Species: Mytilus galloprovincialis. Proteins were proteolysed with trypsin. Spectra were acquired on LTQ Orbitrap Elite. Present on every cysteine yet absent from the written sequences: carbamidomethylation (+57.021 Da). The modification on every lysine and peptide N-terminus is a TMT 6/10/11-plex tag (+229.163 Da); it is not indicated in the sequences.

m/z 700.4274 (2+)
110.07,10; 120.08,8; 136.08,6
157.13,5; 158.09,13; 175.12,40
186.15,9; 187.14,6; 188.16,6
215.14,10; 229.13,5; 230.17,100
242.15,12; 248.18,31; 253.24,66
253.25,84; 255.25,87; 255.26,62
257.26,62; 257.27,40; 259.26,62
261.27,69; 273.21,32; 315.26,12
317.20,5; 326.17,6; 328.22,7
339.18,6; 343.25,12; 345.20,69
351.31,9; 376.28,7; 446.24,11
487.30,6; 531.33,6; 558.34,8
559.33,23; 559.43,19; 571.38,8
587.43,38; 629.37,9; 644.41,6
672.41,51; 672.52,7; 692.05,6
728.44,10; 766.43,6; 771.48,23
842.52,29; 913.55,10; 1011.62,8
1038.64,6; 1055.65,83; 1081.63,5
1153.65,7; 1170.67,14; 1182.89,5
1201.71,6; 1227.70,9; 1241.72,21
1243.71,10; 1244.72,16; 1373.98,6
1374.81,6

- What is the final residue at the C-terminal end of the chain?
  R (arginine).

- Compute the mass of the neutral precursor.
  Computed: 1398.840 Da. Method: (m/z − 1.00728) × 2.

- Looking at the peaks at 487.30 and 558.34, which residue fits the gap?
  Taking the difference yields 71.04, in agreement with alanine (A), residue mass 71.04.

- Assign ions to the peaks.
  y1 (175.12) | y4 (487.30) | y5 (558.34) | y6 (629.37) | y7 (728.44) | y10 (1055.65) | b1 (345.20) | b2 (446.24) | b3 (559.33) | b4 (672.41) | b5 (771.48) | b6 (842.52) | b7 (913.55) | y1-NH3 (158.09) | y2-NH3 (229.13) | a1 (317.20) | a3 (531.33) | a4 (644.41) | int(VAA) (242.15) | int(TLL) (328.22) | cleaved tag (230.17)

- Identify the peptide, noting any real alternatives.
  1. N[+0.9840]TLLVAALQAR - 0.99

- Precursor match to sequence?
  The theoretical m/z is 700.4272, which gives an error of +0.4 ppm.

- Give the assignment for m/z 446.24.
  The signal at m/z 446.24 corresponds to b2, namely the first 2 residues (NT), charge 1+.